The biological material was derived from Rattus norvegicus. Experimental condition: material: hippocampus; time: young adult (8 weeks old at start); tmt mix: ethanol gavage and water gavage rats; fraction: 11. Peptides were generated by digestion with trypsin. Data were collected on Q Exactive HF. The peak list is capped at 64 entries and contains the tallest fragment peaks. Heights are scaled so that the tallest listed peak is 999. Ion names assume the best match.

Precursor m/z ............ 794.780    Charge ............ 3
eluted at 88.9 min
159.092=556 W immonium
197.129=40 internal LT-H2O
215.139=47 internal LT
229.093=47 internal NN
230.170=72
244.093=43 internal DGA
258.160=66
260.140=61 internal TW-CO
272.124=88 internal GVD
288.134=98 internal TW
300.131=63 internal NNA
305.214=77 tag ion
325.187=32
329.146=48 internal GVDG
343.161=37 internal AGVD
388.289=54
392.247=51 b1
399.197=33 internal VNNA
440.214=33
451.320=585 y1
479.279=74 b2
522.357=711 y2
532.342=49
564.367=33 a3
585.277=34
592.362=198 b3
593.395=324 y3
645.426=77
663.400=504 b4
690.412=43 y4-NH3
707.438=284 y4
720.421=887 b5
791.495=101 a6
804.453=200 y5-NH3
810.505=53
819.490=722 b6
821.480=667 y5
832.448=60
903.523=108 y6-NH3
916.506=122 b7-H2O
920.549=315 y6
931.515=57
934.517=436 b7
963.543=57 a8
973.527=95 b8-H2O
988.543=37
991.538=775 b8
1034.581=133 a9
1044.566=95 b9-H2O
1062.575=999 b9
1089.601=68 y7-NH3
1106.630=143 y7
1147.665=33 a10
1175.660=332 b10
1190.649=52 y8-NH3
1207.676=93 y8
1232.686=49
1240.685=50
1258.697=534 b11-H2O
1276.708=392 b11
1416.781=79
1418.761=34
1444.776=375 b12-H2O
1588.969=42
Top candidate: [+304.2071]-SSLAGVDGALTWVNNAAK[+304.2071] (99%)
Modifications: a TMTpro tag on the N-terminus and a TMTpro tag on K18; Chemical formula: C93[13C]14H174N24[15N]4O32; Monoisotopic mass: 2381.3200 Da; Intensity explained: 93%; Bond coverage: 17 of 17; Observed mass: 2381.318 Da